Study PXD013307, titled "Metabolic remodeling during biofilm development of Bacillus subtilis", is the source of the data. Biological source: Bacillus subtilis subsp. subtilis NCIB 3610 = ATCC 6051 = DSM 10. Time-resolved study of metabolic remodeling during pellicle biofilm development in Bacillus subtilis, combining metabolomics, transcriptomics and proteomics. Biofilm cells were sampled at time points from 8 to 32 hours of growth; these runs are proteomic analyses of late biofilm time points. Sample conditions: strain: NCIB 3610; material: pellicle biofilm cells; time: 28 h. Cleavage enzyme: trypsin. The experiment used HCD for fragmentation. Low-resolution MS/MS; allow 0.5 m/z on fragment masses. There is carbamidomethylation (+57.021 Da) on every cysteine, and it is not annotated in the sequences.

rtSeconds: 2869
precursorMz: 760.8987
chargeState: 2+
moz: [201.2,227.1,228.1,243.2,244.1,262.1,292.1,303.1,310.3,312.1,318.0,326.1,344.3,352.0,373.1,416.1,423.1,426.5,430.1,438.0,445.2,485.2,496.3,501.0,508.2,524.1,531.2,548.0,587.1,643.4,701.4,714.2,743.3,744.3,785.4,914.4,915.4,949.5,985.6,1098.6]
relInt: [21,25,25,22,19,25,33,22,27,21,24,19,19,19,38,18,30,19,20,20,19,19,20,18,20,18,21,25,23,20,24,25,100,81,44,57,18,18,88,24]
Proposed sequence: MGYALAEAAVQLGAR
Confidence: confident, 99%
Modified residues: none
Formula: C66H109N19O20S
Theoretical neutral mass: 1519.7817 Da
Matched intensity: 34%
From protein: Coenzyme A biosynthesis bifunctional protein CoaBC (coaBC, O35033)
Marked peaks:
ion	m/z
y3 +GAR	303.1
y4 +L	416.1
y6 +VQ	643.4
y7 +A	714.2
y8 +A	785.4
y9 +E	914.4
y10 +A	985.6
y11 +L	1098.6
b3 +MGY	352.0
b4 +A	423.1
a5	508.2
y9 isotope	915.4